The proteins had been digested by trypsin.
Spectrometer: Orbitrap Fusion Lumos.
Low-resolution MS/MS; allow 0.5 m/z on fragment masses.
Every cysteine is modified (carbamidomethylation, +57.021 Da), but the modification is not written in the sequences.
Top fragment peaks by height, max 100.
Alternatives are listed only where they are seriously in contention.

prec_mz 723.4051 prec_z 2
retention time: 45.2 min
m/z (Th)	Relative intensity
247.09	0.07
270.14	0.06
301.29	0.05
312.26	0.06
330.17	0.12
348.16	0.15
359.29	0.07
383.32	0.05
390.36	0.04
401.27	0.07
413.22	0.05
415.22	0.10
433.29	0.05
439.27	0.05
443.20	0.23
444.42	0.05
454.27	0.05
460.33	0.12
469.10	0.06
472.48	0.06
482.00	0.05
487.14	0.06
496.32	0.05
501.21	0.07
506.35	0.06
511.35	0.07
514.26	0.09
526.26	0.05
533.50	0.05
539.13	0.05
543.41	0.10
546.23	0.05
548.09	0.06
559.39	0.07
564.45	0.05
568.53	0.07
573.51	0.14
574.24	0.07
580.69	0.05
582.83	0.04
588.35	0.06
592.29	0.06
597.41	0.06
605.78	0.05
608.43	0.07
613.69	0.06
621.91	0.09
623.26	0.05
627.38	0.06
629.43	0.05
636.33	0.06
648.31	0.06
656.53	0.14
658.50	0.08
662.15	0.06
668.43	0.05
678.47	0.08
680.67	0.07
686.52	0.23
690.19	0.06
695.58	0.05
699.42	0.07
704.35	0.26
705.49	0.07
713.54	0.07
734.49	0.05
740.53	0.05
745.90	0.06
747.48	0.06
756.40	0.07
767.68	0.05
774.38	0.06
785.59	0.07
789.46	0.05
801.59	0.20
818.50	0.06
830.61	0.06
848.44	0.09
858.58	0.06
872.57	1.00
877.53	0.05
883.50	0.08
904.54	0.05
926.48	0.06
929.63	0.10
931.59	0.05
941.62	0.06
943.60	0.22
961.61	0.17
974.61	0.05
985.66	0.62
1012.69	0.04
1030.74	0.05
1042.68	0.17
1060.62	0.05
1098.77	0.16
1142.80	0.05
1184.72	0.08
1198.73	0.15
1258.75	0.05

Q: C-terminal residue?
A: The residue is arginine (R).

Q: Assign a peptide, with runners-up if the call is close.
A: MDTLIADLLTLAR - 99%

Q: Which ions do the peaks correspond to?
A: {"b2": 247.09, "b3-H2O": 330.17, "b3": 348.16, "y3": 359.29, "a4": 433.29, "b4-H2O": 443.20, "y4": 460.33, "y5": 573.51, "b6-H2O": 627.38, "y6": 686.52, "y7": 801.59, "y8": 872.57, "y9": 985.66, "y10": 1098.77}

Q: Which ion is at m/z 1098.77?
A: The peak at m/z 1098.77 is assigned to y10, which represents the last 10 residues (LIADLLTLAR), charge 1+.